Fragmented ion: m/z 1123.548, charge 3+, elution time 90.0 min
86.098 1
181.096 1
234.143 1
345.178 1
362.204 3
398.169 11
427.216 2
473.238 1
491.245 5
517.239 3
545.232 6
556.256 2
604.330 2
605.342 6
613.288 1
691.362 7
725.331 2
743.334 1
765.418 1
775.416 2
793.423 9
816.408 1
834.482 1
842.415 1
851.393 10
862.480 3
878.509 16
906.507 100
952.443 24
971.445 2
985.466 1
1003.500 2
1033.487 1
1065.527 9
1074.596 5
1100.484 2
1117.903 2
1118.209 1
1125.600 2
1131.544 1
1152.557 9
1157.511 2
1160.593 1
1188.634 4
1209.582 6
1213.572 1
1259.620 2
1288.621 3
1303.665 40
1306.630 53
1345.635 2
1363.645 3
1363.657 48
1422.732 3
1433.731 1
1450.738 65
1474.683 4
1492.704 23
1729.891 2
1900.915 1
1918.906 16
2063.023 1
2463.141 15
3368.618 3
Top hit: SRFTLSTLPANDFPTVEEGPGSLTC(+57.02)SLEQSK (0.99)
PTMs: carbamidomethylation on C25
Monoisotopic mass: 3367.6242 Da
Backbone bonds with an ion: 20 of 30
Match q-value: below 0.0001
Precursor neutral mass: 3367.622 Da
Order not fixed by the main ion series: S1-L5, S6-T7, P9-A10, P14-E17, S30-K31
Matched peaks: 906.51: b8, 1450.74: b13, 1306.63: y12, 1363.66: y13, 1303.67: b12, 952.44: y8, 1492.70: y14, 1918.91: y18, 878.51: a8, 2463.14: y23, 398.17: PAND internal, 851.39: y7, 1065.53: y9, 793.42: b7, 1152.56: y10, 691.36: y6, 1209.58: y11, 605.34: b5, 491.25: y4, 1074.60: b10, 1188.63: b11, 1474.68: y14-H2O, 3368.62: parent, 1288.62: y24^2+, 1422.73: a13, 362.20: y3, 604.33: y5, 1345.64: y13-H2O, 1729.89: b16-H2O, 1259.62: b24^2+, 1003.50: b18^2+, 427.22: PTVE internal, 775.42: b7-H2O, 345.18: y3-NH3, 613.29: PTVEEG internal, 234.14: y2, 86.10: Imm-L/I, 1033.49: y19^2+, 2063.02: b19, 473.24: y4-H2O, 1900.92: y18-H2O, 816.41: b15-NH3^2+

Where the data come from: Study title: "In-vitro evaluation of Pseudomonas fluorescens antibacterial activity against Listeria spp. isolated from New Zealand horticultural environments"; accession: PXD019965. The specimen is from Pseudomonas fluorescens. Pseudomonas fluorescens isolates from an apple packhouse that inhibit Listeria on solid media were profiled by whole-cell lysate proteomics to compare secretion system proteins, especially the type VI secretion system, among strains. Four strains were analysed. Recorded for this sample: material: cells; medium: BHI broth; time: 24 h growth; extract: whole-cell lysate, tryptic digest. The protease here was trypsin. The spectra were recorded on TripleTOF 6600.